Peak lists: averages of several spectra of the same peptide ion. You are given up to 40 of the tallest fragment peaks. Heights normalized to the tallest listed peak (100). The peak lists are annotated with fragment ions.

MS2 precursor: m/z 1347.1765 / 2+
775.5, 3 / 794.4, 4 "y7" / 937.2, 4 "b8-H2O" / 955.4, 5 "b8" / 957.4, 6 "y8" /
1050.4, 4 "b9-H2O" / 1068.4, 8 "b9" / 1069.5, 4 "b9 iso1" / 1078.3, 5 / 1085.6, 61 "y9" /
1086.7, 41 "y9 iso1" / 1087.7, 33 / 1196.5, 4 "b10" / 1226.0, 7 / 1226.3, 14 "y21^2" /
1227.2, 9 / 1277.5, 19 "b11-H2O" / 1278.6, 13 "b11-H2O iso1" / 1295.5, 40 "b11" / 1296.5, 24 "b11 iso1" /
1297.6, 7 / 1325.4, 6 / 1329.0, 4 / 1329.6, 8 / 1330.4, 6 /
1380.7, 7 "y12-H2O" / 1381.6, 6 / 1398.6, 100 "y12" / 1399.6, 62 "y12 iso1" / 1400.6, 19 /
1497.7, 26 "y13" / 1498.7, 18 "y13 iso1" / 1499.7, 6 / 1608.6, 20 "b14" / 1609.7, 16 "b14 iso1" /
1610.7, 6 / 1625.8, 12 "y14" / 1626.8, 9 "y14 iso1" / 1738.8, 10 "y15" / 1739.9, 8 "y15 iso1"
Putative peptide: IEYDTFGELKVPTDKYYGAQTVR
ID confidence: 0.90
Modified residues: none; Chemical formula: C123H185N29O39; Explained intensity: 81%; Bond coverage: 8 of 22; Protein's organism: Rattus norvegicus

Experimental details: The sample derives from Rattus norvegicus. Fragmentation type: CID. The fragment scans are low resolution (about ±0.5 m/z).